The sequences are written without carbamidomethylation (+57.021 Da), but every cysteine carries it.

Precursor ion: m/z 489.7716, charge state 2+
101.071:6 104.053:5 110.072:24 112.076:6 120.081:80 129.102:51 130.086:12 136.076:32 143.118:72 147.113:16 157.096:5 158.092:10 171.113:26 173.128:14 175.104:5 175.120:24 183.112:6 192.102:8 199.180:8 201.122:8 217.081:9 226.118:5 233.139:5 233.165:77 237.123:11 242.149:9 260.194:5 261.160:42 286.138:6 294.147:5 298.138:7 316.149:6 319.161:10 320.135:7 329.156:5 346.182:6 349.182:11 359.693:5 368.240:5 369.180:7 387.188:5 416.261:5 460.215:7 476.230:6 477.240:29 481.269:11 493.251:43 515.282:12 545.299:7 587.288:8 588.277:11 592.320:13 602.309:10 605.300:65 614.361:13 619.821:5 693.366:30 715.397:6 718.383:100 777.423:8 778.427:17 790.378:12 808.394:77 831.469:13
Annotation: Q immonium (101.071), F immonium (120.081), y_1-NH3 (158.092), y_1 (175.120), a_2 (233.165), internal IQ (242.149), b_2 (261.160), y_5-H2O++ (294.147), y_3 (349.182), y_6++ (359.693), y_4-NH3 (460.215), y_4 (477.240), y_5-H2O (587.288), y_5-NH3 (588.277), y_5 (605.300), y_6 (718.383), y_7 (831.469)
Peptide call: FLIQQSSR (99%)
Calculated mass: 977.5294 Da; Intensity explained: 43%; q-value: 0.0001; Order not shown by the fragments: none

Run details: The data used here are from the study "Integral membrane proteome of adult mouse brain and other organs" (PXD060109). The specimen is from Mus musculus. Recorded for this sample: genotype: wild type; material: spleen; extract: integral membrane fraction (carbonate-extracted); time: adult. The protein sample was treated with trypsin for digestion.